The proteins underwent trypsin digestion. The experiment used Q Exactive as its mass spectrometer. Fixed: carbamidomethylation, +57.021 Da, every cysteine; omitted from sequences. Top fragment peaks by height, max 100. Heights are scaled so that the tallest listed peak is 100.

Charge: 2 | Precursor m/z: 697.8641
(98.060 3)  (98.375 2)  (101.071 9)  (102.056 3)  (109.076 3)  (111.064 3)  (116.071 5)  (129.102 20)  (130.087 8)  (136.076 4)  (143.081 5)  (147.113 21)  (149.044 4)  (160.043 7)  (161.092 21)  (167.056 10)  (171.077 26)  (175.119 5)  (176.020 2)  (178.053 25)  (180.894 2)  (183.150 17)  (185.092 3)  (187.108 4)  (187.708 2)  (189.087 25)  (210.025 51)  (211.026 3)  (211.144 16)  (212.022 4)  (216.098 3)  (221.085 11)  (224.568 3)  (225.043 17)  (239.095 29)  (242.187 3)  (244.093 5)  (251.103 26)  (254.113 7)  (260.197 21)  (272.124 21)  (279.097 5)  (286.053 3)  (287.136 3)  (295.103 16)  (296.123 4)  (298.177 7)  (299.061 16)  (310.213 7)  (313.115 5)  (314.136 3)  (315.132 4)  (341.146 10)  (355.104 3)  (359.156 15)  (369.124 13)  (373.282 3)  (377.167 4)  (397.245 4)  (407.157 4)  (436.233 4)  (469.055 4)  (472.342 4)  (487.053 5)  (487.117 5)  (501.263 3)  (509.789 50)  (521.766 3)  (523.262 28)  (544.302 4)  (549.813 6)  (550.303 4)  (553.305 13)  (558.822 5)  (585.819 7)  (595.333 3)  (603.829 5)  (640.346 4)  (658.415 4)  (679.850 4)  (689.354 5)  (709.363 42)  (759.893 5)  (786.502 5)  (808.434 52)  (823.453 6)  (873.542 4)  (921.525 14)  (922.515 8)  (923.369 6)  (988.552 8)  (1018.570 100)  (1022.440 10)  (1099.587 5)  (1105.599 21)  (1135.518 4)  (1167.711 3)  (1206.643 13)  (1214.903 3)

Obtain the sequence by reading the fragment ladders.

From precursor m/z 697.8641 and charge 2+, the neutral mass comes to 1393.714 Da.

y ladder as read from the C-terminus, with water plus a proton (19.018) as the base:
y1 147.113: +128.095 = K
y2 260.197: +113.084 = L/I
y3 373.282: +113.085 = L/I
y4 472.342: +99.060 = V
y? 658.415: +186.073 = a gap, perhaps W, or A + D, or E + G
y? 786.502: +128.087 = K
y? 873.542: +87.040 = S
y? 988.552: +115.010 = D
Final y -> MH+: 406.17 = a gap, not read here

Take a proton (1.007) as the start and read the b series from the N-terminus:
b2 279.097: +278.090 = a gap, perhaps D + Y, or F + M, or M + M(+15.99)
b3 407.157: +128.060 = Q
b? 923.369: +516.212 = a gap, not read here
b? 1022.440: +99.071 = V
b? 1135.518: +113.078 = L/I
Last b -> MH+ - H2O (whole peptide): 241.19 = a gap, perhaps K + L/I

The steps fix {278.090}QDSK{186.073}VLLK, where a mass stands for residues that they leave open. Mass does not tell L from I, so L stands for either.

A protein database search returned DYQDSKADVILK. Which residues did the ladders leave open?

278.090 Da is DY, whose residues add up to 278.090.
186.073 Da is AD, whose residues add up to 186.064.
Whole peptide: calculated 1393.709 Da, measured 1393.714.

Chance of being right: 99%
Fragment matches: 101.07: Imm-Q, 129.10: y(1)-H2O, 130.09: y(1)-NH3, 136.08: Imm-Y, 147.11: y(1), 242.19: y(2)-H2O, 251.10: a(2), 260.20: y(2), 279.10: b(2), 373.28: y(3), 407.16: b(3), 472.34: y(4), 549.81: y(10)-H2O 2+, 550.30: y(10)-NH3 2+, 558.82: y(10) 2+, 640.35: y(11) 2+, 658.42: y(6), 689.35: prec-NH3 2+, 786.50: y(7), 873.54: y(8), 923.37: b(8), 988.55: y(9), 1022.44: b(9), 1099.59: y(10)-NH3, 1135.52: b(10)